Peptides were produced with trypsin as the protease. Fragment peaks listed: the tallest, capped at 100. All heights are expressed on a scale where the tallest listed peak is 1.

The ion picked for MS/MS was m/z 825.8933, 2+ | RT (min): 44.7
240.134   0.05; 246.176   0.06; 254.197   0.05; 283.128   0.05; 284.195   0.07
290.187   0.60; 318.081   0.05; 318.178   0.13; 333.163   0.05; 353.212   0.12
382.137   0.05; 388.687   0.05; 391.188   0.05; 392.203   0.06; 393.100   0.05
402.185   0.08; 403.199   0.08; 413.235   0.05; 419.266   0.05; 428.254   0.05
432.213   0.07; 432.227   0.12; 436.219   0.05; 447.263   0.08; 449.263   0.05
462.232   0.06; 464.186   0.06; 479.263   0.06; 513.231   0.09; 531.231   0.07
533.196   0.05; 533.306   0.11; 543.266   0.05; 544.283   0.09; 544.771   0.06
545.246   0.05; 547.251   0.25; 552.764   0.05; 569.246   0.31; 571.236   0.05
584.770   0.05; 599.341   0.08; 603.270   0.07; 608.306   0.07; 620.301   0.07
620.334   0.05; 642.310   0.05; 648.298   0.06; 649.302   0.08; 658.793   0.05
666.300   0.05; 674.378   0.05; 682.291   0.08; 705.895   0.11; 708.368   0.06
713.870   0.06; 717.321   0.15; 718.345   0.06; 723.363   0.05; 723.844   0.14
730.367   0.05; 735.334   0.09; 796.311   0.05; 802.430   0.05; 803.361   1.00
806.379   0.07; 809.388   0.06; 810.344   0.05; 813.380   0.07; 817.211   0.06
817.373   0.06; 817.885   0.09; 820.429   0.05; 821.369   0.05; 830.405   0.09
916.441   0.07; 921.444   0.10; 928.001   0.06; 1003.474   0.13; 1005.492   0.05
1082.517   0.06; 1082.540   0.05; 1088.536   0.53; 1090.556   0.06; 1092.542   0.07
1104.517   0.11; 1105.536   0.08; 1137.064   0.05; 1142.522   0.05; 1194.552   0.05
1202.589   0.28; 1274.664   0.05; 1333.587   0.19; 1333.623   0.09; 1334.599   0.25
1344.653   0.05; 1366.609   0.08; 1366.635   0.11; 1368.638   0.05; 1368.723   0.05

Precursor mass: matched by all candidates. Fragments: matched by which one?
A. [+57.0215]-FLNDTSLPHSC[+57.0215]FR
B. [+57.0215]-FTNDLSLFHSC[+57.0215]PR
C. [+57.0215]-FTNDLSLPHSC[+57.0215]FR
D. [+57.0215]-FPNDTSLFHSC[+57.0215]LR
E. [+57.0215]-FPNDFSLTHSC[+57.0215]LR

Final answer: A, [+57.0215]-FLNDTSLPHSC[+57.0215]FR.

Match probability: 85%
Labelled peaks: 290.187 a_2 | 318.178 b_2 | 402.185 y_6(2+) | 432.227 b_3 | 547.251 b_4 | 552.764 y_9(2+) | 569.246 y_4 | 620.301 a_5 | 648.298 b_5 | 658.793 y_11-NH3(2+) | 717.321 b_6-H2O | 723.844 y_12(2+) | 735.334 b_6 | 803.361 y_6 | 817.373 precursor-NH3(2+) | 830.405 b_7-H2O | 916.441 y_7 | 1003.474 y_8 | 1082.517 b_9 | 1104.517 y_9 | 1333.587 y_11 | 1334.599 y_11+i